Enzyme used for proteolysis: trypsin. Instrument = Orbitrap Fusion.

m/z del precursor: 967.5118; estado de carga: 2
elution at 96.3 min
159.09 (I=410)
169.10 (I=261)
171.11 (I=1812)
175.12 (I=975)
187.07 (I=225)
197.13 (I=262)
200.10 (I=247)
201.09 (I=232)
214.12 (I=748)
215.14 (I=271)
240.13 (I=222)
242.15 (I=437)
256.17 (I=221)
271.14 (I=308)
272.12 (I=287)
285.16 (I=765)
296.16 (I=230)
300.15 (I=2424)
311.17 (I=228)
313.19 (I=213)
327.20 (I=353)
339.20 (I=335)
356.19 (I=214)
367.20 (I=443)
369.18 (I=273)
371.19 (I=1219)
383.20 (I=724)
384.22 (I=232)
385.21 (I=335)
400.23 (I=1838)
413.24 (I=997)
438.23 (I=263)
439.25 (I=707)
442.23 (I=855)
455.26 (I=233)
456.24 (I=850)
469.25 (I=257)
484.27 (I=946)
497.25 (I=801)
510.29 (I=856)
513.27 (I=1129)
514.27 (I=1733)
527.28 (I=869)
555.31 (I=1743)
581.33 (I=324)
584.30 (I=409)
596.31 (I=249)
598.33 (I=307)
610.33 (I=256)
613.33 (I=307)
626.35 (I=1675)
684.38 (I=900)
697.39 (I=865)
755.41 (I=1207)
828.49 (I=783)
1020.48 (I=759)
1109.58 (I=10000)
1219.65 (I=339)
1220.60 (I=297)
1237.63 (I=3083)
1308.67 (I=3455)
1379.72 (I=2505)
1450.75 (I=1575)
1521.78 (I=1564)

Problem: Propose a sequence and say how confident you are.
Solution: AVEIAAAAQPAWAAVNPQR (near certain)

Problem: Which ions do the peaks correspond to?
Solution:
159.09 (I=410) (immonium W)
169.10 (I=261) (internal-PA)
171.11 (I=1812) (b2)
175.12 (I=975) (y1)
187.07 (I=225) (unassigned)
197.13 (I=262) (unassigned)
200.10 (I=247) (internal-AQ)
201.09 (I=232) (unassigned)
214.12 (I=748) (internal-VN)
215.14 (I=271) (unassigned)
240.13 (I=222) (unassigned)
242.15 (I=437) (internal-AAV)
256.17 (I=221) (internal-IAA)
271.14 (I=308) (internal-AAQ)
272.12 (I=287) (unassigned)
285.16 (I=765) (internal-AVN)
296.16 (I=230) (unassigned)
300.15 (I=2424) (b3)
311.17 (I=228) (internal-VNP)
313.19 (I=213) (unassigned)
327.20 (I=353) (internal-IAAA)
339.20 (I=335) (unassigned)
356.19 (I=214) (internal-AAVN)
367.20 (I=443) (unassigned)
369.18 (I=273) (unassigned)
371.19 (I=1219) (unassigned)
383.20 (I=724) (y3-NH3)
384.22 (I=232) (unassigned)
385.21 (I=335) (internal-EIAA)
400.23 (I=1838) (y3)
413.24 (I=997) (b4)
438.23 (I=263) (unassigned)
439.25 (I=707) (unassigned)
442.23 (I=855) (unassigned)
455.26 (I=233) (unassigned)
456.24 (I=850) (unassigned)
469.25 (I=257) (unassigned)
484.27 (I=946) (b5)
497.25 (I=801) (y4-NH3)
510.29 (I=856) (unassigned)
513.27 (I=1129) (unassigned)
514.27 (I=1733) (y4)
527.28 (I=869) (unassigned)
555.31 (I=1743) (b6)
581.33 (I=324) (unassigned)
584.30 (I=409) (unassigned)
596.31 (I=249) (y5-NH3)
598.33 (I=307) (unassigned)
610.33 (I=256) (unassigned)
613.33 (I=307) (y5)
626.35 (I=1675) (b7)
684.38 (I=900) (y6)
697.39 (I=865) (b8)
755.41 (I=1207) (y7)
828.49 (I=783) (unassigned)
1020.48 (I=759) (unassigned)
1109.58 (I=10000) (y10)
1219.65 (I=339) (unassigned)
1220.60 (I=297) (y11-NH3)
1237.63 (I=3083) (y11)
1308.67 (I=3455) (y12)
1379.72 (I=2505) (y13)
1450.75 (I=1575) (y14)
1521.78 (I=1564) (y15)

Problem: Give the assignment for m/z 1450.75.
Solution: The ion at m/z 1450.75 is y14, corresponding to the last 14 residues (AAAQPAWAAVNPQR), charge 1+.

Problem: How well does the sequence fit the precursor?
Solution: Calculated m/z 967.5158 implies an error of -4.1 ppm.